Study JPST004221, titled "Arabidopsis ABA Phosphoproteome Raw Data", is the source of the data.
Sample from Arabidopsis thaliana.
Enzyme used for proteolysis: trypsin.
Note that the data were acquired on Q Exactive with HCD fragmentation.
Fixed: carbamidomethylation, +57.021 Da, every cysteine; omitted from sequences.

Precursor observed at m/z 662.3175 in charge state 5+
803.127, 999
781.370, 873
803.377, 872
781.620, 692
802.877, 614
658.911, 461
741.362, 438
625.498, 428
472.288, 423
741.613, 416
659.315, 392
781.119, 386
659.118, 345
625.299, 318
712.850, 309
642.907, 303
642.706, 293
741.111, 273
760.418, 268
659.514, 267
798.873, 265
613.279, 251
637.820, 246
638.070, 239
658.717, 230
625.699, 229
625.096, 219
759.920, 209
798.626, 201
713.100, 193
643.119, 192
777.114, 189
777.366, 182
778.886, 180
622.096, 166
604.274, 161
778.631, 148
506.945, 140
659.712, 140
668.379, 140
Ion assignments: y(4) at 472.288, y(15)²⁺ at 759.920, y(15)³⁺ at 506.945, y(28)⁵⁺ at 625.096, b(14)-H2O²⁺ at 802.877, precursor-H2O⁵⁺ at 658.717, precursor-NH3⁵⁺ at 658.911, y(28)⁵⁺ isotope at 625.299, y(28)⁵⁺ 2nd isotope at 625.498, y(28)⁵⁺ 3rd isotope at 625.699, precursor-NH3⁵⁺ isotope at 659.118, precursor-NH3⁵⁺ 2nd isotope at 659.315, precursor-NH3⁵⁺ 3rd isotope at 659.514, y(15)²⁺ isotope at 760.418, b(14)-H2O²⁺ isotope at 803.377
Assignment: VSCNSQTLDHHQSKS(+79.97)PSSFSISAAAKPTVR
Certainty: 0.20
Close rivals: VSCNS(+79.97)QTLDHHQSKSPSSFSISAAAKPTVR - 0.10; VS(+79.97)CNSQTLDHHQSKSPSSFSISAAAKPTVR - 0.10; VSCNSQTLDHHQS(+79.97)KSPSSFSISAAAKPTVR - 0.05
These differ only in where the modification sits.
Measured neutral mass: 3306.551 Da